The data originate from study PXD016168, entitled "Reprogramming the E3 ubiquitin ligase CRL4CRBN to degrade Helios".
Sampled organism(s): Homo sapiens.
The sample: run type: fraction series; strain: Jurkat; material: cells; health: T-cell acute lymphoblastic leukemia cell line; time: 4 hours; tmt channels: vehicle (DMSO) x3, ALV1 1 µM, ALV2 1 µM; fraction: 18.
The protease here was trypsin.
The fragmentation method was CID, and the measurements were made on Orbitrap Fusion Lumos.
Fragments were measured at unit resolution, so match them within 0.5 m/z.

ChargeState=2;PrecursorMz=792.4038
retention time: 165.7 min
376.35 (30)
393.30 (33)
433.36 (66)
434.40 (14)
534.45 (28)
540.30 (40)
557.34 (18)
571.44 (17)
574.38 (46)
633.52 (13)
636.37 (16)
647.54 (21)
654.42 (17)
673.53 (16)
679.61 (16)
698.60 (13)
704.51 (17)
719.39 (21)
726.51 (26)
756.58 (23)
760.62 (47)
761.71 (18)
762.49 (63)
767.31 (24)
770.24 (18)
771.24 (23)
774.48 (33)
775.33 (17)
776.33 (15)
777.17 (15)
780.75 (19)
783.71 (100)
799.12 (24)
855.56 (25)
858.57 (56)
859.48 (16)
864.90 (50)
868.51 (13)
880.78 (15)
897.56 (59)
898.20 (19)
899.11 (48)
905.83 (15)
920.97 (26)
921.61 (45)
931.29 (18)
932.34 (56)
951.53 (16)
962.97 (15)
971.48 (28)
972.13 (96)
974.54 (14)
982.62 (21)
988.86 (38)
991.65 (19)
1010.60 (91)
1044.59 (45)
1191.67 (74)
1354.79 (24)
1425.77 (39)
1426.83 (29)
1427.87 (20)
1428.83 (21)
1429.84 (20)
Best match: [TMT6plex]-YFWGNLPGMNR
Conf.: 0.99
PTMs: a TMT 6/10/11-plex tag on the N-terminus; Molecular formula: C71[13C]4H107N18[15N]O17S; Calculated mass: 1582.7918 Da; Precursor error: +0.8 ppm; Matched intensity: 32%; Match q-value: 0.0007; Observed mass: 1582.793 Da
Assigned peaks:
393.30 b1
540.30 b2
557.34 y5-NH3
574.38 y5
698.60 a3
726.51 b3
783.71 precursor-H2O++
858.57 y8
859.48 y8 isotope
897.56 b5
982.62 a6
1010.60 b6
1044.59 y9
1191.67 y10